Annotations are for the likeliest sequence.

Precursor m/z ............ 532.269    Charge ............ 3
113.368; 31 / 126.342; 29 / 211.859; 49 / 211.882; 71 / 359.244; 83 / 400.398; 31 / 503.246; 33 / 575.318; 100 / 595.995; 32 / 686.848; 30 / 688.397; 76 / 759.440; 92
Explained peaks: 359.244 (y3 +ALR), 575.318 (y5 +TD), 688.397 (y6 +I), 759.440 (y7 +A)
Peptide call: AQM(+15.99)TM(+15.99)IQAITDALR
ID confidence: 0.90
PTMs: oxidation on M3 and oxidation on M5; Molecular formula: C65H115N19O23S2; Calculated mass: 1593.7855 Da; Share of listed intensity explained: 53%; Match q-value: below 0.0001; From protein: Pyruvate dehydrogenase E1 component subunit beta (pdhB, P21882); Residues: 2-15; Measured neutral mass: 1593.785 Da

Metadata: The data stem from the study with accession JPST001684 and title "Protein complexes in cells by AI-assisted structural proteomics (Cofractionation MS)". The specimen is from Bacillus subtilis subsp. subtilis str. 168. The sample: strain: 168. Digestion of the proteins employed trypsin. Instrument: Q Exactive.